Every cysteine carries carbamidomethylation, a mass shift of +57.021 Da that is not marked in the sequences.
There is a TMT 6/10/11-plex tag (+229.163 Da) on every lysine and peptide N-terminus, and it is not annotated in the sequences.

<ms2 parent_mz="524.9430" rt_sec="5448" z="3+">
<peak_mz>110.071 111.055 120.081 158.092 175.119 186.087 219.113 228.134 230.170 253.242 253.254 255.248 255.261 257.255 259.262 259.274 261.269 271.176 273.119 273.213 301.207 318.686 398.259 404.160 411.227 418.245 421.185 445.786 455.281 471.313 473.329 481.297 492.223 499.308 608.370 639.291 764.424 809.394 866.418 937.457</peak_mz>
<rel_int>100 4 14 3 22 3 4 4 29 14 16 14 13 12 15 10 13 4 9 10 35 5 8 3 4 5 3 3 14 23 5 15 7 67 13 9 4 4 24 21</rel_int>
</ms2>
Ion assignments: y1 +R 175.119; y3 +MD 421.185; y4 +A 492.223; y5 +F 639.291; y7 +GL 809.394; y8 +G 866.418; y9 +A 937.457; b1 +A 301.207; b2 +P 398.259; b3 +T 499.308; b4 2+ +H 318.686; b6 +AG 764.424; b7 2+ +G 411.227; y1-NH3 158.092; y2-NH3 273.119; y3-NH3 404.160; b3-H2O 481.297; a1 273.213; a3 471.313; int(AGG) 186.087; int(FA) 219.113; int(GGL) 228.134; imm. H 110.071; imm. F 120.081; tag ion 230.170
Best hit: APTHAGGLFAMDR
How sure: 99%
Next best: none found
PTMs: only the fixed ones; Chemical formula: C66[13C]4H110N19[15N]O19S; Theoretical neutral mass: 1571.8081 Da; Explained intensity: 74%; From protein: Polypeptide N-acetylgalactosaminyltransferase (MGAL_10B046217, A0A8B6DJV6); Observed mass: 1571.807 Da; Residues whose order the peaks leave open: M11-D12

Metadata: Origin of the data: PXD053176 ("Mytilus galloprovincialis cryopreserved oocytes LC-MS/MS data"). Taxon: Mytilus galloprovincialis. Conditions of this sample: material: oocytes; multiplexed conditions: seawater control, DMSO 1.5 M, ethylene glycol 1.5 M, each cryoprotectant with flash freezing or monitored slow freezing; fraction: 6. Digested with trypsin. Data were collected on LTQ Orbitrap Elite.